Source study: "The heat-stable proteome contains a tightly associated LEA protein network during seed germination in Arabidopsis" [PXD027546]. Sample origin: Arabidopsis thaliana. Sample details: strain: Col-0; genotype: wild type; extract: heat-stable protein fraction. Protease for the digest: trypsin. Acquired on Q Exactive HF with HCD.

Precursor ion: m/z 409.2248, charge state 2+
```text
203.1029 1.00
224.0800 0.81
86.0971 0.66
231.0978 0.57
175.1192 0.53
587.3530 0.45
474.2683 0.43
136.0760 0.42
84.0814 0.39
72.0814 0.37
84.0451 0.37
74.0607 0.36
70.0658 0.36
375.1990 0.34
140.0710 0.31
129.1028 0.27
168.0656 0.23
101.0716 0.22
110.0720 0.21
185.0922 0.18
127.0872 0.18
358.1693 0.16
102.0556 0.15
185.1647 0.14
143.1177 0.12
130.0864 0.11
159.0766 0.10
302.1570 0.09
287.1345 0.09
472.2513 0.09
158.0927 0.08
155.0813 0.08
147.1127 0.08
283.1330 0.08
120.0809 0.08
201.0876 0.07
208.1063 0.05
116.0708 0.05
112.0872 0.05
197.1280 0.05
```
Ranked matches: {"TELVAER": "95%"}
Monoisotopic mass: 816.4341 Da | Precursor neutral mass: 816.435 Da | Order taken from the database: T1-E2, A5-E6
Fragment annotation: 72.08 is imm. V; 74.06 is a_1; 84.05 is imm. E-H2O; 86.10 is imm. L/I; 102.06 is imm. E; 112.09 is imm. R-NH3; 158.09 is y_1-NH3; 175.12 is y_1; 201.09 is internal-AE; 203.10 is a_2; 231.10 is b_2; 287.13 is y_2-NH3; 358.17 is y_3-NH3; 375.20 is y_3; 474.27 is y_4; 587.35 is y_5